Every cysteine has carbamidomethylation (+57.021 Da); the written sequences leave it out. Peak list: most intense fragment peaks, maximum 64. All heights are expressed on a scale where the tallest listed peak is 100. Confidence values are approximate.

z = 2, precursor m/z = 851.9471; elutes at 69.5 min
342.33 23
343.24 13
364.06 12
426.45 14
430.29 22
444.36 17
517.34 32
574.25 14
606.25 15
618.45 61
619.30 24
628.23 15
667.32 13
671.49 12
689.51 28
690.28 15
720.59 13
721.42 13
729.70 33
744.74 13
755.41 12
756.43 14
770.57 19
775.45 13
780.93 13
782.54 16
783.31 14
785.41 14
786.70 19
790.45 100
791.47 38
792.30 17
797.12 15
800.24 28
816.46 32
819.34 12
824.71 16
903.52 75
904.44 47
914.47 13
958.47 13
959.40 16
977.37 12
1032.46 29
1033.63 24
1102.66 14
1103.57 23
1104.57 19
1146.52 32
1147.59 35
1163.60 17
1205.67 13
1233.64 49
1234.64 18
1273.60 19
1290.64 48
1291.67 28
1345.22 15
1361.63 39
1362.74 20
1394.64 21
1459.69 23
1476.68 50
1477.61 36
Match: LIDAGSNELTATSSPVK 0.90; alternatively LIDAGSNELATTSSPVK 0.05
The fragments do not clearly separate these candidates.
Modifications: none; Explained intensity: 59%; Backbone bonds with an ion: 12 of 16; Protein: CG11427 (CG11427, F6J365)
Annotation (first sequence):
342.33 23 b3
343.24 13 ?
364.06 12 ?
426.45 14 ?
430.29 22 y4
444.36 17 ?
517.34 32 y5
574.25 14 ?
606.25 15 ?
618.45 61 y6
619.30 24 y6 M+1
628.23 15 ?
667.32 13 ?
671.49 12 b7
689.51 28 y7
690.28 15 ?
720.59 13 ?
721.42 13 ?
729.70 33 ?
744.74 13 ?
755.41 12 ?
756.43 14 ?
770.57 19 ?
775.45 13 ?
780.93 13 ?
782.54 16 ?
783.31 14 ?
785.41 14 ?
786.70 19 ?
790.45 100 y8
791.47 38 y8 M+1
792.30 17 ?
797.12 15 ?
800.24 28 b8
816.46 32 ?
819.34 12 ?
824.71 16 ?
903.52 75 y9
904.44 47 y9 M+1
914.47 13 ?
958.47 13 ?
959.40 16 ?
977.37 12 ?
1032.46 29 y10
1033.63 24 y10 M+1
1102.66 14 ?
1103.57 23 ?
1104.57 19 ?
1146.52 32 y11
1147.59 35 ?
1163.60 17 ?
1205.67 13 ?
1233.64 49 y12
1234.64 18 y12 M+1
1273.60 19 b13
1290.64 48 y13
1291.67 28 y13 M+1
1345.22 15 ?
1361.63 39 y14
1362.74 20 y14 M+1
1394.64 21 ?
1459.69 23 y15-NH3
1476.68 50 y15
1477.61 36 y15 M+1

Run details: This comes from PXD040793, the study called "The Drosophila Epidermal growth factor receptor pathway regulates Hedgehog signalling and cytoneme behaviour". This one is from Drosophila melanogaster. Proteins were digested with trypsin. Spectra from LTQ Orbitrap Velos, fragmentation method CID. Low-resolution MS/MS; allow 0.5 m/z on fragment masses.